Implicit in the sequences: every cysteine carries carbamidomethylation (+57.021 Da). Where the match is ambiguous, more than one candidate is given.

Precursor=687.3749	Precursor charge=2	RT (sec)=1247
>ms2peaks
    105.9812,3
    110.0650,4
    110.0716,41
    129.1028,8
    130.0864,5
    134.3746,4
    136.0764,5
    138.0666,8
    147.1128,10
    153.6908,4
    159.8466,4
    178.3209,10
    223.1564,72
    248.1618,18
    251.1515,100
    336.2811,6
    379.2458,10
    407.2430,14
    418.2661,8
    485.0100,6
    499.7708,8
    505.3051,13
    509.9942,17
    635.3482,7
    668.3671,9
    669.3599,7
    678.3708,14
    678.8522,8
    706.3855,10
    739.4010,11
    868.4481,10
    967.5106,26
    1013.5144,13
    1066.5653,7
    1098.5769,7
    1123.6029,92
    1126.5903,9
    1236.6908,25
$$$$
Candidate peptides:
  HLGVVEAYSGLTK - near certain, 99%
Formula: C62H100N16O19; Calculated monoisotopic mass: 1372.7351 Da; Error: +0.1 ppm; Share of listed intensity explained: 86%; Backbone bonds with an ion: 12 of 12; Measured neutral mass: 1372.735 Da; Termini: one end was not made by the enzyme
Matched peaks: 110.07 imm H | 129.10 y_1-H2O+ | 130.09 y_1-NH3+ | 136.08 imm Y | 147.11 y_1+ | 223.16 a_2+ | 248.16 y_2+ | 251.15 b_2+ | 379.25 a_4+ | 407.24 b_4+ | 418.27 y_4+ | 505.31 y_5+ | 635.35 b_6+ | 668.37 y_6+ | 678.37 precursor-H2O++ | 678.85 precursor-NH3++ | 706.39 b_7+ | 739.40 y_7+ | 868.45 y_8+ | 967.51 y_9+ | 1013.51 b_10+ | 1066.57 y_10+ | 1123.60 y_11+ | 1126.59 b_11+ | 1236.69 y_12+

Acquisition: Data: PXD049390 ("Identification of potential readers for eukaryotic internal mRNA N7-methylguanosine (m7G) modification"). In terms of species, the sample is from Homo sapiens. Experimental condition: strain: HepG2; material: cell lysate; extract: biotinylated RNA probe streptavidin pull-down; fraction: gel band 02. Proteins were proteolysed with trypsin. The peptides were measured on Orbitrap Fusion Lumos.